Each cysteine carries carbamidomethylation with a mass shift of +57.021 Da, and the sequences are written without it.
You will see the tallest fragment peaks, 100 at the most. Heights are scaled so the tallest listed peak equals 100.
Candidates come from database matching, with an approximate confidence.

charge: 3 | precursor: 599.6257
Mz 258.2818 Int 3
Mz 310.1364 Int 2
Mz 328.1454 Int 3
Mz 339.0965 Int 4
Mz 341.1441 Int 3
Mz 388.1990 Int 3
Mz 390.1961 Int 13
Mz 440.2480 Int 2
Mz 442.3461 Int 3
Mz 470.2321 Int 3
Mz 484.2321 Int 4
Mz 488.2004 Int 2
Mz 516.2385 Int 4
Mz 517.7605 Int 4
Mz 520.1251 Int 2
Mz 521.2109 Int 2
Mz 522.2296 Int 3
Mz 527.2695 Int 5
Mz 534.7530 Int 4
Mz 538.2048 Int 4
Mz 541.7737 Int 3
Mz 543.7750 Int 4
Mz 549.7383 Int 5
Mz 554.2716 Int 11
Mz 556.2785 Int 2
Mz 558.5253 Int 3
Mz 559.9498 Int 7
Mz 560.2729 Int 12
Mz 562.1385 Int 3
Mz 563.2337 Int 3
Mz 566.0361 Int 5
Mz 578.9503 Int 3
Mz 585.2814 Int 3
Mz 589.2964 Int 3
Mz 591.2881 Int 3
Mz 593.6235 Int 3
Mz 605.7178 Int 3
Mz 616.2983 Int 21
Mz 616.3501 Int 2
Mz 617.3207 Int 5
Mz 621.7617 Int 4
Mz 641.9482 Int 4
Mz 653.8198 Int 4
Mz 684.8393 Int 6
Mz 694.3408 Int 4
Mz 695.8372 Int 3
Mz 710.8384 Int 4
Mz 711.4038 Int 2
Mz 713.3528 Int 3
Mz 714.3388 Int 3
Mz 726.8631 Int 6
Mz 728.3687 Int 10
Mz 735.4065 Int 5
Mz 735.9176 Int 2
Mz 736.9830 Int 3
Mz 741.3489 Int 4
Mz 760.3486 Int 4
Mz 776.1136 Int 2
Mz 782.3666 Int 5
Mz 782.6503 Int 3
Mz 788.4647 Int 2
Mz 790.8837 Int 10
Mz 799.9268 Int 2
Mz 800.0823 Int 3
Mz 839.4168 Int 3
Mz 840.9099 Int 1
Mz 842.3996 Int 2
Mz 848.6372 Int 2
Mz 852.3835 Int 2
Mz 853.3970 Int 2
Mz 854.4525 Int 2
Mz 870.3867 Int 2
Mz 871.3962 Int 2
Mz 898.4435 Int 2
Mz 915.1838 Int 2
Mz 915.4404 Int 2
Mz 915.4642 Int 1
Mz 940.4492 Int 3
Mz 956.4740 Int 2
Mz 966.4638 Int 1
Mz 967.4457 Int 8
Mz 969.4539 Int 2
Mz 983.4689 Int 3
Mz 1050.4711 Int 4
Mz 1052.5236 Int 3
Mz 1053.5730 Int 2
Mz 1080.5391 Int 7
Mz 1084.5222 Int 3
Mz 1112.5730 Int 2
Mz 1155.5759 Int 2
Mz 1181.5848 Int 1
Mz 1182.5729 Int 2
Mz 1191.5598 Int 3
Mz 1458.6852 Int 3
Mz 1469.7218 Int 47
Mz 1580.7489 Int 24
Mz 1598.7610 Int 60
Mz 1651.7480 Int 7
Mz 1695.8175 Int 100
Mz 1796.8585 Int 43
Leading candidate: TPETERPAGELPENEK, probability 99%
Molecular formula: C75H121N21O30 | Calculated mass: 1795.8588 Da | Precursor mass error: -2.0 ppm | Matched intensity: 59% | Bonds covered: 10 of 15 | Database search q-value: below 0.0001
Ions assigned:
ion	m/z
b3-H2O	310.1364
b3	328.1454
internal PEN	341.1441
y3	390.1961
b9 2+	470.2321
internal ETER	516.2385
b10 2+	534.7530
b11 2+	591.2881
p-H2O 3+	593.6235
y5	616.2983
y12 2+	684.8393
b13-NH3 2+	695.8372
b6	714.3388
y13-NH3 2+	726.8631
y14-H2O 2+	790.8837
y15-H2O 2+	839.4168
y8	915.4404
y9-NH3	969.4539
b10-H2O	1050.4711
b11	1181.5848
y13	1469.7218
y14-H2O	1580.7489
y14	1598.7610
y15	1695.8175
p	1796.8585

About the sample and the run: Proteins were cut into peptides with trypsin. Mass spectrometer: timsTOF Pro.